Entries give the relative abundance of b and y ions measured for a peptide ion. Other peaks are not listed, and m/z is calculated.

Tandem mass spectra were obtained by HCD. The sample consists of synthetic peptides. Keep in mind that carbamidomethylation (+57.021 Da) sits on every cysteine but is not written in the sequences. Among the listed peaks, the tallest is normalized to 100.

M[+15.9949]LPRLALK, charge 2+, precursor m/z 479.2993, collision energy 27
147.11 55 y1
260.20 17 y2
261.13 21 b2
314.19 5 b5++
331.23 4 y3
349.24 16 y6++
349.70 18 b6++
405.78 2 y7++
406.25 4 b7++
444.32 2 y4
514.28 3 b4
600.42 1 y5
627.36 5 b5
697.47 100 y6
698.40 28 b6
810.56 3 y7
811.49 75 b7

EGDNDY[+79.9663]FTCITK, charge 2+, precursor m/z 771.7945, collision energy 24
147.11 29 y1
248.16 100 y2
302.10 3 b3
361.24 37 y3
416.14 4 b4
521.28 60 y4
531.17 6 b5
621.25 18 y9++
622.32 63 y5
678.76 10 y10++
707.27 11 y11++
769.39 87 y6
774.20 4 b6
1012.42 45 y7
1127.45 32 y8
1241.49 8 y9

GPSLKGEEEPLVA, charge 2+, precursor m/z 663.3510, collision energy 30
155.08 4 b2
189.12 37 y2
242.11 4 b3
355.20 4 b4
399.26 15 y4
399.70 1 b8++
464.22 13 b9++
483.29 6 b5
512.75 100 b10++
540.31 2 b6
569.29 26 b11++
618.83 8 b12++
669.36 5 b7
798.40 9 b8
927.44 59 b9
1024.49 2 b10
1137.58 57 b11

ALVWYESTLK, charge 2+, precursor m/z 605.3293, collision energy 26
147.11 3 y1
185.13 60 b2
260.20 1 y2
284.20 24 b3
361.24 2 y3
448.28 8 y4
463.73 6 y7++
470.28 6 b4
513.27 18 y8++
577.32 14 y5
633.34 1 b5
740.38 67 y6
926.46 100 y7
1025.53 41 y8

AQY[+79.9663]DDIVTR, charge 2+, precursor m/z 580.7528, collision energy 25
175.12 7 y1
200.10 46 b2
276.17 21 y2
375.24 25 y3
443.13 14 b3
488.32 12 y4
545.23 35 y8++
558.16 5 b4
603.35 11 y5
673.19 8 b5
718.37 24 y6
786.27 5 b6
885.34 3 b7
961.40 100 y7
986.39 1 b8

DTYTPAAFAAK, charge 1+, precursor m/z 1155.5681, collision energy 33
147.11 5 y1
217.08 6 b2
218.15 10 y2
289.19 19 y3
380.15 11 b3
436.26 38 y4
481.19 32 b4
507.29 29 y5
578.25 4 b5
578.33 4 y6
649.28 7 b6
675.38 100 y7
720.32 13 b7
776.43 17 y8
867.39 8 b8
938.43 5 b9
939.49 4 y9
1009.46 3 b10
1040.54 5 y10